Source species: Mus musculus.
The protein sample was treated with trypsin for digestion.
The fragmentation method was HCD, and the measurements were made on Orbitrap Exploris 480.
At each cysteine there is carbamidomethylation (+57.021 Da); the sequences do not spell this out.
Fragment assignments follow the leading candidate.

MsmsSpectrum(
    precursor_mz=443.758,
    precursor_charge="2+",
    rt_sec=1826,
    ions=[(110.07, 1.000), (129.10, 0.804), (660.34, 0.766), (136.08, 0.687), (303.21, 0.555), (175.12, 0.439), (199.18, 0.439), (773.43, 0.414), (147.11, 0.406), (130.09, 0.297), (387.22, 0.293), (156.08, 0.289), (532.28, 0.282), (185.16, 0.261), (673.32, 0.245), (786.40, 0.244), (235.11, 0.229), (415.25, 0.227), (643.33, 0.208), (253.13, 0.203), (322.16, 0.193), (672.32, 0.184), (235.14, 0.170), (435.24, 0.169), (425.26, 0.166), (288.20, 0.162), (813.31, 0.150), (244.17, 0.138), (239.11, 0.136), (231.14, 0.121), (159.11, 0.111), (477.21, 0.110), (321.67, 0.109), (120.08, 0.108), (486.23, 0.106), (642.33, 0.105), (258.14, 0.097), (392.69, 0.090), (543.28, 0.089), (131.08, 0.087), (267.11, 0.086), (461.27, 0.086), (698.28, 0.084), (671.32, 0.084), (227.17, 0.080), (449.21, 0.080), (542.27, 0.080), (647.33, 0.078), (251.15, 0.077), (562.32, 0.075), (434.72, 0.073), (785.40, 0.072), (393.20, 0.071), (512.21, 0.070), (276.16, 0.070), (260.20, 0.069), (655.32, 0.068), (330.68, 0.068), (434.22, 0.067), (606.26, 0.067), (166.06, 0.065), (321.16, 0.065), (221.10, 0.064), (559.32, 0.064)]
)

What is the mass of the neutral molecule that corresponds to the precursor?
885.501 Da, which is the difference m/z − 1.00728 multiplied by 2.

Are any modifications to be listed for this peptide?
No, none to report.

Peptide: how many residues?
7 residues.

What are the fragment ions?
175.12 = y1, 199.18 = a2, 227.17 = b2, 303.21 = y2, 321.67 = y5-H2O^2, 322.16 = y5-NH3^2, 330.68 = y5^2, 387.22 = y6^2, 435.24 = precursor-NH3^2, 486.23 = int QNDK, 532.28 = y4, 642.33 = y5-H2O, 660.34 = y5, 773.43 = y6

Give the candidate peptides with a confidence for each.
ILQNDKR [fairly high, 95%]

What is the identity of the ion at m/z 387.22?
The annotation at m/z 387.22 is y6^2, which stands for the last 6 residues (LQNDKR), charge 2+.

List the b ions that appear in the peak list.
b2.